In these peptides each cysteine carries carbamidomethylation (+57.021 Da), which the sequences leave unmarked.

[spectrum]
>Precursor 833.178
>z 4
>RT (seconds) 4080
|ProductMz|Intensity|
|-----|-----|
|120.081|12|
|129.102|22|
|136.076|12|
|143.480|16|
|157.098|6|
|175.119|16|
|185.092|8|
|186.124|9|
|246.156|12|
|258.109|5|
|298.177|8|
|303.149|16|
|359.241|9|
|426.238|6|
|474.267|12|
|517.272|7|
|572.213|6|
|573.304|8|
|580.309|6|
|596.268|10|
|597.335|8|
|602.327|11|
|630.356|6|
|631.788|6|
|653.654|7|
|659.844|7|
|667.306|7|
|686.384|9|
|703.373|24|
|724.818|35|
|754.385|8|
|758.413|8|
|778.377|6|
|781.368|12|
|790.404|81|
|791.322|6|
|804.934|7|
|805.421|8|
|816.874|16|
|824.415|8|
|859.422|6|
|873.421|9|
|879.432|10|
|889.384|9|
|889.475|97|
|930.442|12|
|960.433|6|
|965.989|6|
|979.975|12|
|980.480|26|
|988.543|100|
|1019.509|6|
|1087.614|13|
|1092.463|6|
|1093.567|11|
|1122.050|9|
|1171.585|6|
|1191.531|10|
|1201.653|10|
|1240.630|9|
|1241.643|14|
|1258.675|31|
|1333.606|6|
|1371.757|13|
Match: (carb)-MKPGCEQFAVAADIALGGVLGNVVVSTQDIAR
Match confidence: speculative, 15%
Other candidates: MK(carb)PGCEQFAVAADIALGGVLGNVVVSTQDIAR, speculative, 10%
Peak identities, assuming the first:
m/z 120.081: F immonium
m/z 129.102: internal-GV-CO
m/z 157.098: internal-GV
m/z 175.119: y1
m/z 246.156: y2
m/z 258.109: internal-EQ
m/z 303.149: b2
m/z 359.241: y3
m/z 474.267: y4
m/z 572.213: internal-PGCEQ
m/z 596.268: b10 2+
m/z 602.327: y5
m/z 631.788: b11 2+
m/z 667.306: b12 2+
m/z 686.384: y13 2+
m/z 703.373: y6
m/z 724.818: b13 2+
m/z 781.368: b14 2+
m/z 790.404: y7
m/z 816.874: b15 2+
m/z 873.421: b16 2+
m/z 889.475: y8
m/z 930.442: b18 2+
m/z 979.975: b19 2+
m/z 980.480: b19 2+ 13C
m/z 988.543: y9
m/z 1087.614: y10
m/z 1092.463: b9
m/z 1122.050: b22 2+
m/z 1171.585: b23 2+
m/z 1191.531: b10
m/z 1201.653: y11
m/z 1241.643: y12-NH3
m/z 1258.675: y12
m/z 1333.606: b12
m/z 1371.757: y13

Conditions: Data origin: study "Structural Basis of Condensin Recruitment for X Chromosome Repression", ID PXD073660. Material from Caenorhabditis elegans was analysed. The sample: treatment: BS3 cross-linking; dose: 0.5 mM BS3; extract: in-gel trypsin digest of cross-linked bands. Enzyme used for proteolysis: trypsin. Source instrument: Orbitrap Ascend.